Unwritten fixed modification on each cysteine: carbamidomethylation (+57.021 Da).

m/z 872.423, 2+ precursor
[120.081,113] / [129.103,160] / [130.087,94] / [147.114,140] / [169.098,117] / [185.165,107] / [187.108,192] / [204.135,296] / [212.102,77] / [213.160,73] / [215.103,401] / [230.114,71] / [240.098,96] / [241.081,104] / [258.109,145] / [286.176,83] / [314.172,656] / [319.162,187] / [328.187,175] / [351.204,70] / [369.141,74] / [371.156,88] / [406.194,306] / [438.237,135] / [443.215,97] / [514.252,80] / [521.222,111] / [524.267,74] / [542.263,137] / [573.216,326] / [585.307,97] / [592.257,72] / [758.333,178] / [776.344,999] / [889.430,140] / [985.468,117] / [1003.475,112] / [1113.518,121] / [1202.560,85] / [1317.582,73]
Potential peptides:
  VDVLDAQNLPSADSN(deam)GK [99%]
Explained intensity: 81%
Bonds covered: 13 of 16
From protein: Tricalbin (SMACR_02980, A0A8S8ZX74)
Residues: 1080-1096
Annotated peaks: 129.103 = y1-H2O | 130.087 = y1-NH3 | 147.114 = y1 | 185.165 = internal-VL-CO | 187.108 = a2 | 204.135 = y2 | 213.160 = internal-VL | 215.103 = b2 | 286.176 = a3 | 314.172 = b3 | 319.162 = y3 | 328.187 = internal-DVL | 371.156 = internal-PSAD | 406.194 = y4 | 443.215 = internal-DVLD | 521.222 = y5 | 524.267 = b5-H2O | 573.216 = internal-PSADSN(deam) | 592.257 = y6 | 758.333 = y8-H2O | 776.344 = y8 | 889.430 = y9 | 985.468 = y10-H2O | 1003.475 = y10 | 1113.518 = y11-H2O | 1202.560 = y12 | 1317.582 = y13

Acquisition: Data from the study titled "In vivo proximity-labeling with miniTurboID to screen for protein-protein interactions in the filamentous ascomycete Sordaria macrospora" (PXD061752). Taxonomy: Sordaria macrospora. Conditions of this sample: material: mycelium, biotin affinity-enriched proteins; medium: Biomalt maize medium. The proteins underwent trypsin digestion. The spectra were recorded on Q Exactive HF. Charge deconvolution was applied to those fragments whose charge was readable.